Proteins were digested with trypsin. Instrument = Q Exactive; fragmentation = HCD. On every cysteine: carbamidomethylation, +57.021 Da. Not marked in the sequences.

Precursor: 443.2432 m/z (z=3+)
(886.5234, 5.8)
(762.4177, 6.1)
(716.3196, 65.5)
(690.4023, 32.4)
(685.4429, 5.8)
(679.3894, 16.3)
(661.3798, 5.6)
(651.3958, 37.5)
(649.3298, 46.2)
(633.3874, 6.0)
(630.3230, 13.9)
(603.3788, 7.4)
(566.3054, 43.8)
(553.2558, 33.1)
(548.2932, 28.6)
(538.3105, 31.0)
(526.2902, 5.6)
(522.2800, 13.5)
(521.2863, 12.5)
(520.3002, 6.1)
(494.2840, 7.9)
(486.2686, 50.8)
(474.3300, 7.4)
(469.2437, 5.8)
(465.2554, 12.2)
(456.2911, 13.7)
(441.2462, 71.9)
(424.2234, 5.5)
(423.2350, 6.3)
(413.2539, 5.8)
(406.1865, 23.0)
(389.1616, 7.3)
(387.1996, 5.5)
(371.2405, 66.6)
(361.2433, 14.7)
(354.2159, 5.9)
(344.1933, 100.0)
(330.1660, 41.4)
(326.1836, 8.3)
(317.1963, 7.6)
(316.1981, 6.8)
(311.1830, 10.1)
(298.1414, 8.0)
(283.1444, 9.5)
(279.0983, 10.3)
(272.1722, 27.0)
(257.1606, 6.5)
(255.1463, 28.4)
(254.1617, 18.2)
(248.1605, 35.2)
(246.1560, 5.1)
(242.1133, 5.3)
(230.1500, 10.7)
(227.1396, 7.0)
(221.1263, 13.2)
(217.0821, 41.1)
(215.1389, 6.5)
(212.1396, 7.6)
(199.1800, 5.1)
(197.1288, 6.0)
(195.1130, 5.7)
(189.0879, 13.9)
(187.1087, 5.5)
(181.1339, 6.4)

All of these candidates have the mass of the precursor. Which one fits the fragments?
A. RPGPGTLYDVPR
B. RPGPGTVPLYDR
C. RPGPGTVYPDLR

A. Counting the matched b and y ions gives 10 for A, 5 for B and 5 for C.

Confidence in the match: secure
Identified fragments: y3 (371.2405), y4 (486.2686), y5 (649.3298), b6 (566.3054), a7 (651.3958), a6 (538.3105), b6-H2O (548.2932), y2-NH3 (255.1463), y2 (272.1722), b2 (254.1617), b7 (679.3894), b5 (465.2554), b3 (311.1830), y6 (762.4177), y3-NH3 (354.2159), y4-NH3 (469.2437), b7-H2O (661.3798)